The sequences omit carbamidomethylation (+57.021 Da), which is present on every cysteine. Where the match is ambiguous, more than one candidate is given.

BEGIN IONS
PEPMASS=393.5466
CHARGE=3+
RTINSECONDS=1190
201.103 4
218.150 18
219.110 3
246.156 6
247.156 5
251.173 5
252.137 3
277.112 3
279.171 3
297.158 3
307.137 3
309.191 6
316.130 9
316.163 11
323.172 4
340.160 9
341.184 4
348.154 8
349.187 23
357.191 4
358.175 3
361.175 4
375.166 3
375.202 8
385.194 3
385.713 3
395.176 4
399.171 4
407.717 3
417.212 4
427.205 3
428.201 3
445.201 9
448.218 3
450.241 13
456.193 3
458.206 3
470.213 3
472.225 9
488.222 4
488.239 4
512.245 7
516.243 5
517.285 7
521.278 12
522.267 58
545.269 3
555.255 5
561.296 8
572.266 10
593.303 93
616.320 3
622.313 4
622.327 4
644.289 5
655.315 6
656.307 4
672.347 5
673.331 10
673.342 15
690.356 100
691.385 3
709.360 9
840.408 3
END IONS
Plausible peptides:
  IKPMSTATMAK [90%]
Formula: C50H91N13O15S2 | Monoisotopic mass: 1177.6199 Da | Mass error: -1.6 ppm | Matched intensity: 10% | Bonds covered: 6 of 10 | Protein: Fructose-1,6-bisphosphate aldolase (CCNA_03360, A0A0H3CBD8) | Residues: 332-342 | Observed mass: 1177.618 Da
Assigned peaks: 218.150: y2, 450.241: y4, 521.278: y5, 622.327: y6, 709.360: y7, 840.408: y8, 252.137: y5-H2O 2+

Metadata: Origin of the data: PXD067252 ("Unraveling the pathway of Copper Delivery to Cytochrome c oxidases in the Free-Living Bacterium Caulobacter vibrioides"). Organism: Caulobacter vibrioides NA1000. Experimental condition: strain: NA1000; material: whole cells. Enzymatic digestion was performed using trypsin. Source instrument: timsTOF Pro.